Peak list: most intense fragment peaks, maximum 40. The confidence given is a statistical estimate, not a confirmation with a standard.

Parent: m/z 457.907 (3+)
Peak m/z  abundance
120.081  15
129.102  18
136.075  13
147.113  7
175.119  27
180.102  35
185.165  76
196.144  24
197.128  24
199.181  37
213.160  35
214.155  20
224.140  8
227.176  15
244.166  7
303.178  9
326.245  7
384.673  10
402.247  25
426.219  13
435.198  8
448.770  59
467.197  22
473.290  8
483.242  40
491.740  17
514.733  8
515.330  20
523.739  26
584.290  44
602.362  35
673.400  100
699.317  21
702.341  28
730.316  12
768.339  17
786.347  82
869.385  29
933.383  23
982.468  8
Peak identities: 175.119 = y1 +R, 426.219 = y4 +GGH, 483.242 = y5 +G, 584.290 = y6 +T, 699.317 = y7 +D, 786.347 = y8 +S, 933.383 = y9 +M[+15.9949], 467.197 = y9++, 523.739 = y10++ +L, 213.160 = b2 +VL, 326.245 = b3 +I, 673.400 = b6 +LM[+15.9949]S, 768.339 = y8-H2O, 384.673 = y8-H2O++, 869.385 = y9-CH4SO, 435.198 = y9-CH4SO++, 982.468 = y10-CH4SO, 491.740 = y10-CH4SO++, 514.733 = y10-H2O++, 185.165 = a2, 199.181 = internal LI-CO, 227.176 = internal LI
Best candidate: VLILM[+15.9949]SDTGGGHR (confidence 0.99)
Monoisotopic mass: 1370.6976 Da
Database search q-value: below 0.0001
Measured neutral mass: 1370.699 Da
Order taken from the database: V1-L2, G10-H12

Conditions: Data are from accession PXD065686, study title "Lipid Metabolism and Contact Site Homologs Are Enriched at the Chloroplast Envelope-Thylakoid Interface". The analysed material came from Lathyrus oleraceus. The study asks how lipids move from the chloroplast envelope to the thylakoid membrane, testing for direct membrane contacts. Pea chloroplast membranes were split into inner envelope and thylakoid fractions and then separated on continuous sucrose gradients. Serial gradient fractions were profiled by proteomics to find proteins enriched in an intermediate-density membrane population. Pea chloroplasts were lysed, and membranes were separated on discontinuous then continuous sucrose gradients. Fractions were TCA-precipitated, gel-loaded and digested in-gel with trypsin. Peptides were run by nano-LC-MS/MS on a CSH C18 column with an Orbitrap Eclipse and searched with Mascot. Recorded for this sample: material: chloroplast membrane fraction; extract: sucrose gradient membrane fraction, in-gel tryptic digest. The proteins had been digested by trypsin. Instrument: Orbitrap Eclipse.